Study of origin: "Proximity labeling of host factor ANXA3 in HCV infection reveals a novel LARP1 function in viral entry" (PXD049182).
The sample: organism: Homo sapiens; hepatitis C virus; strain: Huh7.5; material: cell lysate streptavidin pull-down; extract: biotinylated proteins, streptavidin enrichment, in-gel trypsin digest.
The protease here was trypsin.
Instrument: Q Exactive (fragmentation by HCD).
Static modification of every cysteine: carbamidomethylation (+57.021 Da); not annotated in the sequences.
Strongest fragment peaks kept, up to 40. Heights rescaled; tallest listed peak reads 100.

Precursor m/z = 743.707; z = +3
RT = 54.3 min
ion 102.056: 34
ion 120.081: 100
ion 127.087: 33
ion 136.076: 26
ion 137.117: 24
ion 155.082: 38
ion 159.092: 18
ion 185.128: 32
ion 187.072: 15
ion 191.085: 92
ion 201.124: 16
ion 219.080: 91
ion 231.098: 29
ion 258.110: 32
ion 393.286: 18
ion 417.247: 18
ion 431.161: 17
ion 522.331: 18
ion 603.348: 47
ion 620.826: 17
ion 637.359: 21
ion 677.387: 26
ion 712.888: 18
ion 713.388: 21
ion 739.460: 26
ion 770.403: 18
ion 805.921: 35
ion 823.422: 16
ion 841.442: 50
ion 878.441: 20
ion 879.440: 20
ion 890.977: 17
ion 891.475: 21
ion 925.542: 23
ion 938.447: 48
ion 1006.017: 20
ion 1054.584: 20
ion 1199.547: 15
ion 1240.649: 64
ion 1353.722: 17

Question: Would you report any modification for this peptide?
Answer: Affirmative: oxidation on M1, a heavy SILAC label on K15 and a heavy SILAC label on R20.

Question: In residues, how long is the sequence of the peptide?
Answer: Its length is 20 residues.

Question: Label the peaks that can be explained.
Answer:
191.085  a(2)
219.080  b(2)
1240.649  y(10)
841.442  y(15)++
603.348  y(5)
155.082  b(2)-CH4SO
805.921  y(14)++
102.056  immonium E
258.110  AAD internal
185.128  y(1)
231.098  TE internal
136.076  immonium Y
739.460  y(6)
925.542  y(7)
891.475  y(16)++ 13C
713.388  y(12)++ 13C
1054.584  y(8)
1006.017  y(18)++
712.888  y(12)++
159.092  immonium W
770.403  y(13)++
1353.722  y(11)
431.161  b(4)-H2O
620.826  y(10)++
890.977  y(16)++
187.072  AD internal

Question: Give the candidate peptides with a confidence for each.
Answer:
#1 M(+15.99)ATEVAADALGEEWK(+8.01)GYVVR(+10.01) [99%]

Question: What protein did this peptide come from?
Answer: Small ribosomal subunit protein eS6 (RPS6, P62753, Homo sapiens), residues 32 to 51.

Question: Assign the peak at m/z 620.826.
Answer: At m/z 620.826 the ion is y(10)++, which denotes the last 10 residues (GEEWKGYVVR), charge 2+.